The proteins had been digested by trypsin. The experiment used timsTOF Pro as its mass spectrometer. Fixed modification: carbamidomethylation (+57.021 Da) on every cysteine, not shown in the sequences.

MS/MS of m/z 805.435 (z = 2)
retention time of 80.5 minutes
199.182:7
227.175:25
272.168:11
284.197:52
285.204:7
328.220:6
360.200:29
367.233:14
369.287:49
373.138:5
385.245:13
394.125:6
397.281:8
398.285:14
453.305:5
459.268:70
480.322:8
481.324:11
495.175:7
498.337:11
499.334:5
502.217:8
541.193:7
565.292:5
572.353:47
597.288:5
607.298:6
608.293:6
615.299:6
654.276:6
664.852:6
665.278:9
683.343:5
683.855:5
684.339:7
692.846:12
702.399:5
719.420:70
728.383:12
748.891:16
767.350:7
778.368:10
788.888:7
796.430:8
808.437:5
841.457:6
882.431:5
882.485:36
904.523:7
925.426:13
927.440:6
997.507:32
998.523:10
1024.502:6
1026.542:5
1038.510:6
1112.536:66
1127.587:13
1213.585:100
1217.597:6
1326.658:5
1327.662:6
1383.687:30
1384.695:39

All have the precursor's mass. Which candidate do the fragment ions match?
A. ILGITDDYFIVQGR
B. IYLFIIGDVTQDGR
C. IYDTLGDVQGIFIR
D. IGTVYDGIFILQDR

A, that is, ILGITDDYFIVQGR. A count of matched b and y ions gives 17 for A, 1 for B, 2 for C and 2 for D.

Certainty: secure, 99%
Interpreted peaks: 199.182 (a_2), 227.175 (b_2), 284.197 (b_3), 360.200 (y_3), 369.287 (a_4), 385.245 (internal LGIT), 394.125 (internal DDY), 397.281 (b_4), 459.268 (y_4), 480.322 (b_5-H2O), 495.175 (internal TDDY), 541.193 (internal DDYF), 572.353 (y_5), 607.298 (y_10²⁺), 683.343 (y_12-H2O²⁺), 702.399 (y_6-NH3), 719.420 (y_6), 728.383 (b_7), 748.891 (y_13²⁺), 796.430 (precursor-H2O²⁺), 882.485 (y_7), 997.507 (y_8), 1038.510 (b_9), 1112.536 (y_9), 1213.585 (y_10), 1326.658 (y_11), 1327.662 (y_11 13C), 1383.687 (y_12), 1384.695 (y_12 13C)